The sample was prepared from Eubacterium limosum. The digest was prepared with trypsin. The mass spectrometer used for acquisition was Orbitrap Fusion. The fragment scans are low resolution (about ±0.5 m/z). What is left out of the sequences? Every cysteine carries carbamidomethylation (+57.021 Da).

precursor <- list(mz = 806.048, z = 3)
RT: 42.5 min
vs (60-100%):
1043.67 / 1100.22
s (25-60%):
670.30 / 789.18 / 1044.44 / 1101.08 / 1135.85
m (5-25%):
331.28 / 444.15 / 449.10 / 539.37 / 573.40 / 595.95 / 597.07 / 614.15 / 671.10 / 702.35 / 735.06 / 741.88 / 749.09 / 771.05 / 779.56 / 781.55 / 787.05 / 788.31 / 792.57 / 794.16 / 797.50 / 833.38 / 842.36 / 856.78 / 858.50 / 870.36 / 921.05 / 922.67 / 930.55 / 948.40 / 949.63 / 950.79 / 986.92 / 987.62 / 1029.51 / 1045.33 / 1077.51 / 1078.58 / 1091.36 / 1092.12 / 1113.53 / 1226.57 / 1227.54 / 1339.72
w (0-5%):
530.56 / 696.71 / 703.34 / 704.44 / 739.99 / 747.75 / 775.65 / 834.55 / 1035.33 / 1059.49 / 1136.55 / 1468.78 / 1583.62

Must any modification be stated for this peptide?
No reportable modification.

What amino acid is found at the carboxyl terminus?
Lysine, symbol K.

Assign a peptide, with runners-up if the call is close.
LMGFEYQEDLLEDMEEIIAK (0.99)

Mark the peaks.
{"331.28": "y3", "444.15": "y4", "573.40": "y5", "702.35": "y6", "833.38": "y7", "948.40": "y8", "1077.51": "y9", "539.37": "y9^2+", "595.95": "y10^2+", "449.10": "b4", "1113.53": "b9", "1226.57": "b10", "614.15": "b10^2+", "1339.72": "b11", "670.30": "b11^2+", "1468.78": "b12", "735.06": "b12^2+", "1583.62": "b13", "792.57": "b13^2+", "922.67": "b15^2+", "986.92": "b16^2+", "1043.67": "b17^2+", "1100.22": "b18^2+", "1135.85": "b19^2+", "930.55": "y8-H2O", "1059.49": "y9-H2O", "703.34": "y6 13C", "834.55": "y7 13C", "1078.58": "y9 13C", "1227.54": "b10 13C"}